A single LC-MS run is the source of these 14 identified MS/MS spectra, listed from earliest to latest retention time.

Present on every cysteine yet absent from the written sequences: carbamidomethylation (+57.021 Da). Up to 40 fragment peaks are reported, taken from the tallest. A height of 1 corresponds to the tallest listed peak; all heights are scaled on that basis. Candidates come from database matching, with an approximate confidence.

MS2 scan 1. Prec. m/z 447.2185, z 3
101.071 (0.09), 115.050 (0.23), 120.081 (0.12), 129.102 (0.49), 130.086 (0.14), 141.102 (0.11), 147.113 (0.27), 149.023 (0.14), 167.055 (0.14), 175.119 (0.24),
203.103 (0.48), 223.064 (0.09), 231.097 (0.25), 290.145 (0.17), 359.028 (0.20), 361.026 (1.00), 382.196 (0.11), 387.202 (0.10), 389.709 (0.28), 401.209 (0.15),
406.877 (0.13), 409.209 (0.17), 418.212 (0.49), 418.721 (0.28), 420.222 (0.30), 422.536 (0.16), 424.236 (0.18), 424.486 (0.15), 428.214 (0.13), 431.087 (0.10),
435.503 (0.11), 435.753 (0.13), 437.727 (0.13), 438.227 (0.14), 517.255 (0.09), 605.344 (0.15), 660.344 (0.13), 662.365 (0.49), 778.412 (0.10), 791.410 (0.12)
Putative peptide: KFEQM[Oxidation]K[GG]QDR, 90%
Modified residues: oxidation on M5 and a diglycine remnant of ubiquitin on K6; Protein match: Polyadenylate-binding protein 1 (Pabpc1, P29341); Residues: 279-287; Organism: Mus musculus; Residues whose order the peaks leave open: K1-M5
Peak labels: Imm-Q = 101.071, Imm-F = 120.081, y1 = 175.119, y2 = 290.145, b3-H2O = 387.202, y3 = 418.212, y4 = 660.344

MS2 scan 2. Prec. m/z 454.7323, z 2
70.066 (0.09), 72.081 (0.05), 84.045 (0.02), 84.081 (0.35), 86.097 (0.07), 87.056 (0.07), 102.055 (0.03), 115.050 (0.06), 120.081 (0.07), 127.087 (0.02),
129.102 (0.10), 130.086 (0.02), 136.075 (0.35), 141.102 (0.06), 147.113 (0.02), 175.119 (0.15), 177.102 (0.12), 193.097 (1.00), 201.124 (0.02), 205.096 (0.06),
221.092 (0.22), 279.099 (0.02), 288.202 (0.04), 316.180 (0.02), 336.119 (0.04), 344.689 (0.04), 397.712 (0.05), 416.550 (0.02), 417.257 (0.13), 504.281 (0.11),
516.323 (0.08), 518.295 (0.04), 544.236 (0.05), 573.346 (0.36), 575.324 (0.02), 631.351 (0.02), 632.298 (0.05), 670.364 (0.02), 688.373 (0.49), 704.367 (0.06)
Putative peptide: GYDGVK[GG]R, 99%
Modified residues: a diglycine remnant of ubiquitin on K6; Protein match: Sentrin-specific protease 3 (Senp3, Q9EP97); Residues: 431-437; Organism: Mus musculus; Residues whose order the peaks leave open: G1-Y2
Peak labels: Imm-V = 72.081, Imm-Y = 136.075, y1 = 175.119, a2 = 193.097, b2 = 221.092, internal-YD = 279.099, b3 = 336.119, y5++ = 344.689, y2 = 417.257, y3 = 516.323, y4 = 573.346, y5-H2O = 670.364, y5 = 688.373

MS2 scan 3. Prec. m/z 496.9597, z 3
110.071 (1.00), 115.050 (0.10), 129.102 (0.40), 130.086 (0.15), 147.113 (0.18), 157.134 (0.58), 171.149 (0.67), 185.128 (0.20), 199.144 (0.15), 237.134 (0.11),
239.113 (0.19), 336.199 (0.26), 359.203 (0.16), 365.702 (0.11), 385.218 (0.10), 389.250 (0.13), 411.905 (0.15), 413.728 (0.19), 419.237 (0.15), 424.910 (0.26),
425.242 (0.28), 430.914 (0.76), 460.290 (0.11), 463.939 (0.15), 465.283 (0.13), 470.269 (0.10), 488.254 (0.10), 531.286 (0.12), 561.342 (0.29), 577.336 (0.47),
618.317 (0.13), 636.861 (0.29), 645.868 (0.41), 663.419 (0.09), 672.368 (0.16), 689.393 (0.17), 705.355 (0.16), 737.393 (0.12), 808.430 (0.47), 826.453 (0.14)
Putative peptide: VVHTILHQTAK[GG]K, 99%
Modified residues: a diglycine remnant of ubiquitin on K11; Protein match: Deubiquitinating protein VCPIP1 (Vcpip1, Q8CDG3); Residues: 646-657; Organism: Mus musculus; Residues whose order the peaks leave open: T4-I5, Q8-T9
Peak labels: Imm-H = 110.071, y1-H2O = 129.102, y1-NH3 = 130.086, y1 = 147.113, a2 = 171.149, b2 = 199.144, internal-VH = 237.134, internal-HT = 239.113, b3 = 336.199, y2 = 389.250, y6++ = 413.728, b4-H2O = 419.237, y10+++ = 430.914, y3 = 460.290, y11+++ = 463.939, internal-HTIL = 465.283, y7++ = 470.269, y9++ = 577.336, y10-H2O++ = 636.861, y10++ = 645.868, b6 = 663.419, y5-NH3 = 672.368, y5 = 689.393, y6 = 826.453

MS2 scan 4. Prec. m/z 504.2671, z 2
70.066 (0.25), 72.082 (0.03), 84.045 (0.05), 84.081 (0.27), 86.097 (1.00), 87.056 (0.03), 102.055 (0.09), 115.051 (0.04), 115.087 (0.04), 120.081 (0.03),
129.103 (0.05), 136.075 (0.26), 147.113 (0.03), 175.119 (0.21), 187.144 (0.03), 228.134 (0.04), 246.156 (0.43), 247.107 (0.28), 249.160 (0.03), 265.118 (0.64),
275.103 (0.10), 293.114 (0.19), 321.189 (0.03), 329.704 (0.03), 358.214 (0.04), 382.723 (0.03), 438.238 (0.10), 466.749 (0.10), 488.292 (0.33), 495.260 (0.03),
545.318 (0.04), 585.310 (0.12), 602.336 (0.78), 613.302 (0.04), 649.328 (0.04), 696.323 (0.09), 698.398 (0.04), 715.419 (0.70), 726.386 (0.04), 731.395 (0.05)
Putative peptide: EYLNK[GG]AR, 99%
Modified residues: a diglycine remnant of ubiquitin on K5; Protein match: NEDD8 ultimate buster 1 (Nub1, P54729); Residues: 360-366; Organism: Mus musculus; Residues whose order the peaks leave open: E1-Y2
Peak labels: Imm-E-H2O = 84.045, Imm-L/I = 86.097, Imm-N = 87.056, a1 = 102.055, Imm-Y = 136.075, y1 = 175.119, internal-LN = 228.134, y2 = 246.156, a2 = 265.118, b2-H2O = 275.103, b2 = 293.114, y5++ = 358.214, y3 = 488.292, prec-H2O++ = 495.260, y4-NH3 = 585.310, y4 = 602.336, y5-NH3 = 698.398, y5 = 715.419

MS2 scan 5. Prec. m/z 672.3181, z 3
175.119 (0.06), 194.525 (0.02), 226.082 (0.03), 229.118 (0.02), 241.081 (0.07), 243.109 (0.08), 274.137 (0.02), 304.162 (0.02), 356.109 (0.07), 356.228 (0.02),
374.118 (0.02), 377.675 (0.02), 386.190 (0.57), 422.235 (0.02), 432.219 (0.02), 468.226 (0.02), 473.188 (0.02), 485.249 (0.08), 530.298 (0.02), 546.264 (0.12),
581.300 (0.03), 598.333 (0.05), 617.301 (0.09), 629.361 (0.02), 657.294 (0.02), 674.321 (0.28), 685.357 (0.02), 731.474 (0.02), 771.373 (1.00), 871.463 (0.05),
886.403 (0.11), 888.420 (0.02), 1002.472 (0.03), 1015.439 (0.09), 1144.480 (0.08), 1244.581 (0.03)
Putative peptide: NQK[GG]LSSVEEDPGANQER, 99%
Modified residues: a diglycine remnant of ubiquitin on K3; Protein match: 3-hydroxy-3-methylglutaryl-coenzyme A reductase (Hmgcr, Q01237); Residues: 379-395; Organism: Mus musculus; Residues whose order the peaks leave open: N1-Q2, S6-V7
Peak labels: y1 = 175.119, b2-NH3 = 226.082, internal-VE = 229.118, b2 = 243.109, internal-SSV = 274.137, y2 = 304.162, internal-EED-H2O = 356.109, internal-K[GG]L = 356.228, internal-EED = 374.118, y7-NH3++ = 377.675, y7++ = 386.190, y3 = 432.219, b3-NH3 = 468.226, internal-VEED = 473.188, b3 = 485.249, y4 = 546.264, b4-NH3 = 581.300, b4 = 598.333, y5 = 617.301, y6-NH3 = 657.294, y6 = 674.321, b5 = 685.357, y7 = 771.373, b7 = 871.463, y8 = 886.403, y9 = 1015.439, y10 = 1144.480, b10 = 1244.581

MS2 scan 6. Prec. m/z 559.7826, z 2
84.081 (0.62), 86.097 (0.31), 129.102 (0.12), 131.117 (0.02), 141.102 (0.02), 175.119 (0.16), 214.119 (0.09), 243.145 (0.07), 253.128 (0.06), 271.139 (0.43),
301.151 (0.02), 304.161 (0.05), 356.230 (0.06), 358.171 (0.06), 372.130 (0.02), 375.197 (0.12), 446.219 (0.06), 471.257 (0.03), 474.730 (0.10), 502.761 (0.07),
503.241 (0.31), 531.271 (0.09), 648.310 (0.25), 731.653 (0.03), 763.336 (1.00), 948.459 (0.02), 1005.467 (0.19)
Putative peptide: LK[GG]DSWAER, 99%
Modified residues: a diglycine remnant of ubiquitin on K2; Protein match: Lanosterol 14-alpha demethylase (Cyp51a1, Q8K0C4); Residues: 411-418; Organism: Mus musculus; Residues whose order the peaks leave open: S4-W5
Peak labels: Imm-L/I = 86.097, y1 = 175.119, y2 = 304.161, b2 = 356.230, y3-NH3 = 358.171, y3 = 375.197, b3 = 471.257, y7++ = 503.241, y5 = 648.310, y6 = 763.336, y7 = 1005.467

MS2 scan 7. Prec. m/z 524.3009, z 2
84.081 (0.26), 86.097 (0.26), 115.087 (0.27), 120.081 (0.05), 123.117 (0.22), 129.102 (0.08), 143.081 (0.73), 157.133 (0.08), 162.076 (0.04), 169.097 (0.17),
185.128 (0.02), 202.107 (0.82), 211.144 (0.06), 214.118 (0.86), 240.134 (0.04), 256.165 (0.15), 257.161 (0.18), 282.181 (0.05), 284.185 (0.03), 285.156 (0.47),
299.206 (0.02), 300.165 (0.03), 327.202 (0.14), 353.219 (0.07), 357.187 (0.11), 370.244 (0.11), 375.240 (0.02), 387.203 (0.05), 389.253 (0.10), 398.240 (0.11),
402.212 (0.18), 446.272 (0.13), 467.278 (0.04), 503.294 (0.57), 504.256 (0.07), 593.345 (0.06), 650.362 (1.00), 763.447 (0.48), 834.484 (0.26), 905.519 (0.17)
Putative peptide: AAAALFGGK[GG]K, 98%
Modified residues: a diglycine remnant of ubiquitin on K9; Protein match: Serine/threonine-protein kinase PLK2 (Plk2, P53351); Residues: 364-373; Organism: Mus musculus; Residues whose order the peaks leave open: K9-K10
Peak labels: Imm-K-NH3 = 84.081, Imm-L/I = 86.097, a2 = 115.087, Imm-F = 120.081, y1-H2O = 129.102, b2 = 143.081, internal-AL-CO = 157.133, internal-AL = 185.128, b3 = 214.118, internal-AAL = 256.165, a4 = 257.161, b4 = 285.156, internal-GK[GG] = 300.165, internal-AAAL = 327.202, internal-GGK[GG] = 357.187, a5 = 370.244, y2 = 389.253, b5 = 398.240, y3 = 446.272, y4 = 503.294, internal-FGGK[GG] = 504.256, y5 = 650.362, y6 = 763.447, y7 = 834.484, y8 = 905.519

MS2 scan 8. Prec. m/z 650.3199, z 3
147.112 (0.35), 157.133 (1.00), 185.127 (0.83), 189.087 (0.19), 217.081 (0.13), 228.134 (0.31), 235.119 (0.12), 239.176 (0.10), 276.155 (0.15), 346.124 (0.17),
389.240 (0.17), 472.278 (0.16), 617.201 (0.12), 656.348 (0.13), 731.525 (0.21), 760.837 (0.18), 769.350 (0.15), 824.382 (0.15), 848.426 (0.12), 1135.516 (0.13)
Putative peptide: ALVQCK[GG]EQDNLM[Oxidation]LEK, 90%
Modified residues: a diglycine remnant of ubiquitin on K6 and oxidation on M12; Protein match: Zinc finger SWIM domain-containing protein 8 (Zswim8, Q3UHH1); Residues: 1383-1397; Organism: Mus musculus; Residues whose order the peaks leave open: A1-L2, V3-Q4, C5-K6, E7-M12
Peak labels: y1 = 147.112, a2 = 157.133, b2 = 185.127, internal-VQ = 228.134, y2 = 276.155, y3 = 389.240, y4-CH4SO = 472.278, y11-NH3++ = 760.837, y11++ = 769.350, y12-H2O++ = 824.382, y9 = 1135.516

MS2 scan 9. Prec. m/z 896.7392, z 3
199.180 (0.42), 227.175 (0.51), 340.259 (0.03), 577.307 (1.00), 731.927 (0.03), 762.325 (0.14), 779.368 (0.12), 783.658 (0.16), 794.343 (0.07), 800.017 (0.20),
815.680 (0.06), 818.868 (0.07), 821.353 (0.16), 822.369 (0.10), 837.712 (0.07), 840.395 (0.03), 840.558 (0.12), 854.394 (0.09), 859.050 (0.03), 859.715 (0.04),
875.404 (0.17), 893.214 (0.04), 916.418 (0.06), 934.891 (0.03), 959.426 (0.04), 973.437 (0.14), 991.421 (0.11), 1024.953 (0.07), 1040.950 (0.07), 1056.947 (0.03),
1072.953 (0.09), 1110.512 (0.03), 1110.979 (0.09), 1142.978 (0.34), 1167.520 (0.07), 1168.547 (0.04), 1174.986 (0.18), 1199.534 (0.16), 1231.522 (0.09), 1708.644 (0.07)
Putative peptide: ILIGM[Oxidation]YNCAHEM[Oxidation]LHGHSDPSFAR, 99%
Modified residues: oxidation on M5 and oxidation on M12; Protein match: Nck-associated protein 1-like (Nckap1l, Q8K1X4); Residues: 153-175; Organism: Mus musculus; Residues whose order the peaks leave open: G4-M5, N7-C8, H10-L13, S17-D18, P19-R23
Peak labels: a2 = 199.180, b2 = 227.175, b3 = 340.259, y5 = 577.307, y7 = 779.368, y20+++ = 783.658, y14++ = 818.868, y21+++ = 821.353, y15++ = 854.394, y22+++ = 859.050, prec-CH4SO+++ = 875.404, y8 = 916.418, y17-CH4SO++ = 959.426, y9 = 973.437, y17++ = 991.421, y18-CH4SO++ = 1040.950, y18++ = 1072.953, y10 = 1110.512, y20-CH4SO++ = 1142.978, y20++ = 1174.986, y21++ = 1231.522

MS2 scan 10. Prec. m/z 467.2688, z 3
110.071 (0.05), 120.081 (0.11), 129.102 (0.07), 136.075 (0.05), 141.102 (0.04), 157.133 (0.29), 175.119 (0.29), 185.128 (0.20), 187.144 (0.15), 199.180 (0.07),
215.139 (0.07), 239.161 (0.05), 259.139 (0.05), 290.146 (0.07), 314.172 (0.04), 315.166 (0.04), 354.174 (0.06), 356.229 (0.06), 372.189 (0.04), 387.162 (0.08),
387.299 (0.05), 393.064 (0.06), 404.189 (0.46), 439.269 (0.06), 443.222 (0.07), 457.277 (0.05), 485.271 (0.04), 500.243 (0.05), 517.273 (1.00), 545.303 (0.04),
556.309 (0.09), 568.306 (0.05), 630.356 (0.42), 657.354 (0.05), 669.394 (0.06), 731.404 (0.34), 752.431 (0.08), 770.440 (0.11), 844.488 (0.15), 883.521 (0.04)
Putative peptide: LAEK[GG]LTILNDR, 99%
Modified residues: a diglycine remnant of ubiquitin on K4; Residues whose order the peaks leave open: L1-A2
Peak labels: a2 = 157.133, y1 = 175.119, b2 = 185.128, internal-LT-CO = 187.144, internal-LT = 215.139, y4++ = 259.139, y2 = 290.146, b3 = 314.172, internal-EK[GG]-H2O = 354.174, internal-K[GG]L = 356.229, internal-EK[GG] = 372.189, y3-NH3 = 387.162, y3 = 404.189, internal-K[GG]LT-H2O = 439.269, internal-AEK[GG] = 443.222, internal-K[GG]LT = 457.277, internal-EK[GG]L = 485.271, y4-NH3 = 500.243, y4 = 517.273, b4 = 556.309, y5 = 630.356, b5 = 669.394, y6 = 731.404, b6-H2O = 752.431, b6 = 770.440, y7 = 844.488, b7 = 883.521

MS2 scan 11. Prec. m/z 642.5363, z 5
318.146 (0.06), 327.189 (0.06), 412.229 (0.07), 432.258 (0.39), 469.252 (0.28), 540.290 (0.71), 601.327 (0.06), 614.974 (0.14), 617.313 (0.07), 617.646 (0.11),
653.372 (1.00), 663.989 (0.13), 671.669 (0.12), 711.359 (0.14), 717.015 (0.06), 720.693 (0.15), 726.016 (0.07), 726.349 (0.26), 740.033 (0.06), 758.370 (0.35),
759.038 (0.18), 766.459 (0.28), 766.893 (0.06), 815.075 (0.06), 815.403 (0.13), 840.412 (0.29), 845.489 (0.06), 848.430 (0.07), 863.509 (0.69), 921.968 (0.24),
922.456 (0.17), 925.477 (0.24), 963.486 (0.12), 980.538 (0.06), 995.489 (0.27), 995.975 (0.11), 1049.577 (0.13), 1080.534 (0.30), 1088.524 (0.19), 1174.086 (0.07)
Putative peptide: AVM[Oxidation]EALREEGFPIRPHYFWPLLAGHQK, 90%
Modified residues: oxidation on M3; Protein match: Leucine-rich PPR motif-containing protein, mitochondrial (Lrpprc, Q6PB66); Residues: 424-450; Organism: Mus musculus; Residues whose order the peaks leave open: A1-M3, E4-F11, P12-H16, H25-K27
Peak labels: b3 = 318.146, y6++ = 327.189, y3 = 412.229, y8++ = 432.258, y4 = 469.252, y5 = 540.290, b16+++ = 617.313, b16+++ 13C = 617.646, y6 = 653.372, b17+++ = 671.669, b18+++ = 720.693, y7 = 766.459, b20+++ = 815.075, b20+++ 13C = 815.403, b15-NH3++ = 848.430, y8 = 863.509, b16++ = 925.477, y16++ = 980.538, y9 = 1049.577, b18++ = 1080.534

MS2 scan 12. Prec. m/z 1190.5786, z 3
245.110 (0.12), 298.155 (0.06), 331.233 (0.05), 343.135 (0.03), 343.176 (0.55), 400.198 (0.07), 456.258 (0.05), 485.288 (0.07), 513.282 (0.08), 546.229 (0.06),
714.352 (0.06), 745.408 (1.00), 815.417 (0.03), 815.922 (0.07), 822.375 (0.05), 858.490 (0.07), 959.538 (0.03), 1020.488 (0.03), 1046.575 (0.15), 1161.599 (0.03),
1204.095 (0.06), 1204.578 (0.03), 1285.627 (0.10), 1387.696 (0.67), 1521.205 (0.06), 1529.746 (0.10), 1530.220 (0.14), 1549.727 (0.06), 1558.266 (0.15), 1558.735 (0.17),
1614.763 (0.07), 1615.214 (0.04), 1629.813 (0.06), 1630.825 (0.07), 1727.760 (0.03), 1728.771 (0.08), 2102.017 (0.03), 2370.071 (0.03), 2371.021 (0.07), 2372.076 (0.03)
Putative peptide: GWVLGPNNYYSFASQQQK[GG]PEDSTIPSTELAK, 90%
Modified residues: a diglycine remnant of ubiquitin on K18; Protein match: 26S proteasome non-ATPase regulatory subunit 8 (Psmd8, Q9CX56); Residues: 310-340; Organism: Mus musculus; Residues whose order the peaks leave open: G1-V3, P6-Q17, P19-E20, P25-E28, L29-K31
Peak labels: y3 = 331.233, b3 = 343.176, b4 = 456.258, a5 = 485.288, b5 = 513.282, y7 = 745.408, y14++ = 815.417, y8 = 858.490, y9 = 959.538, y10 = 1046.575, y11 = 1161.599, y13 = 1387.696, y14 = 1629.813, y14 13C = 1630.825

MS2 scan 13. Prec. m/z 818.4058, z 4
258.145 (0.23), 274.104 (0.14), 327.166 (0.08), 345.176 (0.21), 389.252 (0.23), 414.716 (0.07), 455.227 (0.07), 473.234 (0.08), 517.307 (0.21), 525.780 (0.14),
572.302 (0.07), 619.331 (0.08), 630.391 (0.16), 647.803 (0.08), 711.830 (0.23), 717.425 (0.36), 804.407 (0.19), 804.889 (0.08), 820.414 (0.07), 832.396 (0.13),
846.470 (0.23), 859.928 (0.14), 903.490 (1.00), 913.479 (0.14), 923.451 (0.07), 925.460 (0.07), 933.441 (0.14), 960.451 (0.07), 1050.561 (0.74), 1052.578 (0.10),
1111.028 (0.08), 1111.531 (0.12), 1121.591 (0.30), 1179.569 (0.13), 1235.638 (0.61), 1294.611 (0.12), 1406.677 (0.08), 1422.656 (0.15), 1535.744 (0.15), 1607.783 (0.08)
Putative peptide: SGLSQVNQHDIDQLQSDAVNAFGESLQK[GG]K, 99%
Modified residues: a diglycine remnant of ubiquitin on K28; Protein match: MKIAA0225 protein (Nup205, Q6ZQG1); Residues: 2005-2033; Organism: Mus musculus; Residues whose order the peaks leave open: S1-L3, N7-I11, S16-D17, A18-V19, K28-K29
Peak labels: b3 = 258.145, internal-SDA = 274.104, b4-H2O = 327.166, b4 = 345.176, y2 = 389.252, b5-H2O = 455.227, b5 = 473.234, y3 = 517.307, y8++ = 525.780, b6 = 572.302, y4 = 630.391, b12++ = 647.803, b13++ = 711.830, y5 = 717.425, y14++ = 804.407, b15++ = 832.396, y6 = 846.470, y15-NH3++ = 859.928, y7 = 903.490, b17++ = 933.441, b18-NH3++ = 960.451, y8 = 1050.561, b21++ = 1111.028, b21++ 13C = 1111.531, y9 = 1121.591, b11 = 1179.569, y10 = 1235.638, b12 = 1294.611, b13 = 1422.656, b14 = 1535.744, y14 = 1607.783

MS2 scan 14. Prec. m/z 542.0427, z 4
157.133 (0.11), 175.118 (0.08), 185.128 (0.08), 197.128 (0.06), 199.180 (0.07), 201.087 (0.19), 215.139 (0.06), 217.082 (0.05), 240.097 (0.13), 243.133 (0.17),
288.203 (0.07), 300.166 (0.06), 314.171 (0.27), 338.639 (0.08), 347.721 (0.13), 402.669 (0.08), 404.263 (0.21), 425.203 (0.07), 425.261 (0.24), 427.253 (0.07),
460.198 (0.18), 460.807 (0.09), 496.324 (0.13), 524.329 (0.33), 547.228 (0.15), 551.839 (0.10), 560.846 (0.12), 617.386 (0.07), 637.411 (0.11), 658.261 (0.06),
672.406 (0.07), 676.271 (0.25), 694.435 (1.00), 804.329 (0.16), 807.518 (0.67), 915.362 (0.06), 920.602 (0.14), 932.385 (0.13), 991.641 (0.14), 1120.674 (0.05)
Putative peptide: K[GG]GCSEQQLEAILGIVHLR, 99%
Modified residues: a diglycine remnant of ubiquitin on K1; Protein match: ATP-binding cassette sub-family D member 1 (Abcd1, P48410); Residues: 569-586; Organism: Mus musculus; Residues whose order the peaks leave open: K1-G2
Peak labels: internal-AI-CO = 157.133, y1 = 175.118, internal-AI = 185.128, internal-EA = 201.087, internal-LE-CO = 215.139, internal-SE = 217.082, internal-LE = 243.133, y2 = 288.203, b2 = 300.166, internal-LEA = 314.171, b5++ = 338.639, y6++ = 347.721, b6++ = 402.669, y7++ = 404.263, y3 = 425.261, internal-LEAI = 427.253, b3 = 460.198, y8++ = 460.807, y9++ = 496.324, y4 = 524.329, b4 = 547.228, y10-H2O++ = 551.839, y10++ = 560.846, y11++ = 617.386, y5 = 637.411, b5-H2O = 658.261, y12-H2O++ = 672.406, b5 = 676.271, y6 = 694.435, b6 = 804.329, y7 = 807.518, b7-NH3 = 915.362, y8 = 920.602, b7 = 932.385, y9 = 991.641, y10 = 1120.674

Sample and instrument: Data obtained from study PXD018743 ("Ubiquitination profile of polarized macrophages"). Organism: Mus musculus. Recorded for this sample: material: macrophages; treatment: interleukin-4; extract: K-ε-GG ubiquitin remnant peptide enrichment. Protease: trypsin. Acquisition details: instrument Q Exactive, fragmentation HCD.